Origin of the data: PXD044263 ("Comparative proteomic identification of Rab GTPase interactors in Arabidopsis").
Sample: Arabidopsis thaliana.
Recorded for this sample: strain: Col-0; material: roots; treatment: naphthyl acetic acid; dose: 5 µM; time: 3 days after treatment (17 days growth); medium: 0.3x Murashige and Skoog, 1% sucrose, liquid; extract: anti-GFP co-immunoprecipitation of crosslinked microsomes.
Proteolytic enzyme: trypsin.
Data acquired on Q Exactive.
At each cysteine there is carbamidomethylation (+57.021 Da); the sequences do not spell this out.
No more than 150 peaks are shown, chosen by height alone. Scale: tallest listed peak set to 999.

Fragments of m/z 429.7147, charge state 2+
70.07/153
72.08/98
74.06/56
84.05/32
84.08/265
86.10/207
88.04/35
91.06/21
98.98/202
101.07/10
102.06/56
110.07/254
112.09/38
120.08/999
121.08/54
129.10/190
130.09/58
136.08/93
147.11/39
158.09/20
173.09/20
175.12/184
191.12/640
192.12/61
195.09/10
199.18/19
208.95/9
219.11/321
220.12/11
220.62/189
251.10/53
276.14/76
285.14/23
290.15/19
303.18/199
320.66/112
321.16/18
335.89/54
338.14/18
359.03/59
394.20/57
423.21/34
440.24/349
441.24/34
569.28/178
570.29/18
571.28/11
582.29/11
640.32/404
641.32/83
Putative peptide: AFAEHGAR
Confidence: very high
Calculated mass: 857.4144 Da | Explained intensity: 73% | Cleavages seen: 6 of 7 | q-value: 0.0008 | Precursor neutral mass: 857.415 Da | Stretches of unproven order: G6-A7
Peak assignments:
120.08: imm F
191.12: a2
640.32: y6
440.24: y4
219.11: b2
110.07: imm H
303.18: y3
220.62: y4^2
175.12: y1
569.28: y5
320.66: y6^2
641.32: y6+i
276.14: y5-18^2
192.12: a2+i
394.20: y7^2
102.06: imm E
121.08: imm F+i
112.09: imm R-17
441.24: y4+i
423.21: y4-17
84.05: imm E-18
285.14: y5^2
158.09: y1-17
290.15: b3
570.29: y5+i
338.14: int(AEH)
321.16: y6^2+i
220.12: b2+i
571.28: y5+2i
195.09: int(HG)